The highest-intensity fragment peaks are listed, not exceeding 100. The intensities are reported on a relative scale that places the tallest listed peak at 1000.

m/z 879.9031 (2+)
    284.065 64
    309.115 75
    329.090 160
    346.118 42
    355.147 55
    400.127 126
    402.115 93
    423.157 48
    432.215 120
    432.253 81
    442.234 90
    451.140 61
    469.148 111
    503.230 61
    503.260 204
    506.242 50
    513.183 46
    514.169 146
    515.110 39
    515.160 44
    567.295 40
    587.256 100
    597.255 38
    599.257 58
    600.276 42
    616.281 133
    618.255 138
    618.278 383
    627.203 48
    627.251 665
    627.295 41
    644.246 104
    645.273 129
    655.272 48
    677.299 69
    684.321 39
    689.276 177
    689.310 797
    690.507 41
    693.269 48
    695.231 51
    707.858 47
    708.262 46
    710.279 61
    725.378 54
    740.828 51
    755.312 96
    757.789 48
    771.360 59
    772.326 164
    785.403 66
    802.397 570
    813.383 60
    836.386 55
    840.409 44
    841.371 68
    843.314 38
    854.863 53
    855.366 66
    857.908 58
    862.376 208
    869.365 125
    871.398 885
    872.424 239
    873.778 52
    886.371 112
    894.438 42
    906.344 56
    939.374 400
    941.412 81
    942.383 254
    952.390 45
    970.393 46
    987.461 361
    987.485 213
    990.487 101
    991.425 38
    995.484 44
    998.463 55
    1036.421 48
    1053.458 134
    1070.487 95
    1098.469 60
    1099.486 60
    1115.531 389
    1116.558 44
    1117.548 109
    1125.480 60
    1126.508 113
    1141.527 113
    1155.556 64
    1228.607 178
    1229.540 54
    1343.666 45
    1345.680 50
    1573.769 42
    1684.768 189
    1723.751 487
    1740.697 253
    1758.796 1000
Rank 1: [+57.0215]-QC[+57.0215]ANLQNAIADAEQR
ID confidence: leaning, 65%
Competing matches: none in contention
Measured neutral mass: 1757.792 Da
What each peak is:
- b2-NH3, 329.090
- b2, 346.118
- b3-NH3, 400.127
- y3, 432.215
- y4, 503.260
- b4-H2O, 513.183
- b4-NH3, 514.169
- y5-H2O, 600.276
- y5, 618.278
- b5-NH3, 627.251
- y6, 689.310
- b6-NH3, 755.312
- b6, 772.326
- y7, 802.397
- b7-NH3, 869.365
- parent-NH3++, 871.398
- b7, 886.371
- y9, 987.485
- b9-NH3, 1053.458
- b9, 1070.487
- y10, 1115.531
- b10, 1141.527
- y11, 1228.607
- parent, 1758.796

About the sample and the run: organism=Mus musculus. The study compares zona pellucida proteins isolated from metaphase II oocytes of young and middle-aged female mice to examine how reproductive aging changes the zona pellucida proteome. Sample conditions: material: zona pellucida from MII oocytes. The enzyme used for digestion was trypsin.